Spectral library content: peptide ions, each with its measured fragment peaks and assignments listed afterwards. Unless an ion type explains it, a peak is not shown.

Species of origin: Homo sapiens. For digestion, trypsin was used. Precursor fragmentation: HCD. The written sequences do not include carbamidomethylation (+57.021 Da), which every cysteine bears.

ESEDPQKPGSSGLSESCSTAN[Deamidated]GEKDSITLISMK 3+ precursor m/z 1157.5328
101.072,46 [immonium Q]
102.056,171 [a1]
104.053,108 [immonium M]
129.103,890 [y1-H2O]
130.087,374 [y1-NH3]
133.043,103 [immonium C(cam)]
147.113,546 [y1]
189.087,136 [a2]
199.072,421 [b2-H2O]
217.082,249 [b2]
242.114,97 [internal PGS]
278.153,336 [y2]
314.098,136 [internal SED-H2O]
328.114,138 [b3-H2O]
332.111,229 [internal SED]
341.146,143 [internal DPQ]
354.214,827 [internal PQK]
365.186,999 [y3]
430.193,87 [internal N[Deamidated]GEK]
443.140,195 [b4-H2O]
461.151,166 [b4]
469.241,95 [internal DPQK]
478.271,372 [y4]
499.251,103 [internal PGSSGL]
568.324,120 [y10(2+)]
591.353,116 [y5]
661.359,210 [y12(2+)]
668.250,56 [b6-H2O]
686.256,178 [b6]
692.401,309 [y6]
718.864,145 [y13(2+)]
719.368,196 [y13(2+)+i]
814.356,50 [b7]
892.519,190 [y8]
1007.554,228 [y9]
1135.632,152 [y10]
1320.611,56 [y26-NH3(2+)]
1321.701,218 [y12]
1329.107,241 [y26(2+)]
1419.720,46 [y13-NH3]
1436.739,211 [y13]
1507.765,54 [y14]
Estimated probability: 99%

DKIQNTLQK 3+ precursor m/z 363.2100
129.103,632 [y1-H2O]
130.087,196 [y1-NH3]
147.114,304 [y1]
194.633,36 [y3(2+)]
226.120,338 [b2-H2O]
242.151,291 [internal IQ]
243.140,72 [b4(2+)]
244.130,354 [b2]
245.156,122 [y4(2+)]
257.163,294 [y2-H2O]
258.146,624 [y2-NH3]
275.173,407 [y2]
291.649,99 [b5-NH3(2+)]
293.173,38 [y5-H2O(2+)]
293.667,36 [y5-NH3(2+)]
300.162,67 [b5(2+)]
339.204,136 [b3-H2O]
340.186,136 [b3-NH3]
341.681,88 [b6-H2O(2+)]
350.687,130 [b6(2+)]
357.538,999 [prec-NH3(3+)]
388.257,919 [y3]
413.744,72 [y7-H2O(2+)]
414.237,177 [y7-NH3(2+)]
467.264,63 [b4-H2O]
468.248,126 [b4-NH3]
478.284,93 [y8-NH3(2+)]
485.275,236 [b4]
486.799,34 [y8(2+)]
489.306,418 [y4]
582.289,175 [b5-NH3]
585.341,166 [y5-H2O]
586.329,187 [y5-NH3]
599.321,121 [b5]
603.350,288 [y5]
682.355,36 [b6-H2O]
683.343,88 [b6-NH3]
700.364,89 [b6]
714.388,64 [y6-NH3]
Estimated probability: 99%